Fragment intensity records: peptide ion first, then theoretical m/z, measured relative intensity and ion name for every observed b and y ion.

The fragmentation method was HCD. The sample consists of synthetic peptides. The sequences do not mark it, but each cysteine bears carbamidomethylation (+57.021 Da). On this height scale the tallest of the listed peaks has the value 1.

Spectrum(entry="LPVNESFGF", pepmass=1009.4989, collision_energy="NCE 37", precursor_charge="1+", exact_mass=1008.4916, MZ=np.array([166.086,211.144,223.108,310.213,370.176,424.255,457.208,553.298,640.330]), rel=np.array([0.099,1.000,0.218,0.272,0.085,0.449,0.016,0.221,0.074]), ion=["y1","b2","y2","b3","y3","b4","y4","b5","b6"])

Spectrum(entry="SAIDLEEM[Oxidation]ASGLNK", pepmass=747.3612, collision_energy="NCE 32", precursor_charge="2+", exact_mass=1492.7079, MZ=np.array([147.113,159.076,261.156,272.160,374.240,387.187,431.261,433.208,497.729,500.271,518.293,589.330,629.314,668.327,736.366,758.357,865.408,905.392,976.429,994.451,1107.535,1222.562,1233.567,1335.646]), rel=np.array([0.233,0.916,0.610,0.384,0.137,1.000,0.652,0.015,0.024,0.179,0.687,0.563,0.090,0.061,0.476,0.064,0.757,0.029,0.154,0.973,0.449,0.869,0.027,0.106]), ion=["y1","b2","y2","b3","y3","b4","y4","y8^2","y9^2","b5","y5","y6","b6","y12^2","y7","b7","y8","b8","b9","y9","y10","y11","b12","y12"])

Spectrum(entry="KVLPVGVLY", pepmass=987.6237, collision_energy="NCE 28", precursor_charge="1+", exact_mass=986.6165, MZ=np.array([228.171,295.165,341.255,438.307,451.255,537.376,550.324,594.397,647.376,693.466,760.460,806.550,859.529]), rel=np.array([0.005,0.029,0.090,0.111,0.025,0.203,0.013,0.116,1.000,0.587,0.302,0.532,0.007]), ion=["b2","y2","b3","b4","y4","b5","y5","b6","y6","b7","y7","b8","y8"])